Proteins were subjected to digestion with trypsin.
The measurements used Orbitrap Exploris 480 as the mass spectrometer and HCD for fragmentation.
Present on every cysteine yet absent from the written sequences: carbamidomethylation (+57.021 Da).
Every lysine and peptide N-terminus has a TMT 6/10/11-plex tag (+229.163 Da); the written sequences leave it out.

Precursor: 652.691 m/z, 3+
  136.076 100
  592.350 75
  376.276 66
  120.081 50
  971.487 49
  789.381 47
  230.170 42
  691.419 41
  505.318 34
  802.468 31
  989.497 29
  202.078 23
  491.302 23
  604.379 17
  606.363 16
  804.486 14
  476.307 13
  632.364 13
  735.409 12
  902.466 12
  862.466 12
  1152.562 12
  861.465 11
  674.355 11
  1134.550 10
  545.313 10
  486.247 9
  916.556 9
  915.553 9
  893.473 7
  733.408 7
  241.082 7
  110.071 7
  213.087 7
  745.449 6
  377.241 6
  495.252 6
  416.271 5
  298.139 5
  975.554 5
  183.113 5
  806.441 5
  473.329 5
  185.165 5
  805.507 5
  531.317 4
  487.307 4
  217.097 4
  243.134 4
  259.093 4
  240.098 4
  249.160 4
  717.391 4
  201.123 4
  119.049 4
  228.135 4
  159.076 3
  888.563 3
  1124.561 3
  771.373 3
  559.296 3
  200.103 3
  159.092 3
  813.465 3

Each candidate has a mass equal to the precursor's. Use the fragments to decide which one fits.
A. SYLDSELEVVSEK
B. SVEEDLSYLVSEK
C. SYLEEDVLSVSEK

The answer is B. The number of matched b and y ions is 4 for A, 11 for B and 4 for C.

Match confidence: 99%
Marked peaks: 136.08 imm(Y), 183.11 int. LS-H2O, 201.12 int. LS, 230.17 tag ion, 241.08 int. EE-H2O, 259.09 int. EE, 376.28 y1, 416.27 b2, 487.31 y2-H2O, 505.32 y2, 545.31 b3, 592.35 y3, 674.36 b4, 691.42 y4, 771.37 b5-H2O, 789.38 b5, 902.47 b6, 971.49 b7-H2O, 989.50 b7, 1124.56 a8, 1134.55 b8-H2O, 1152.56 b8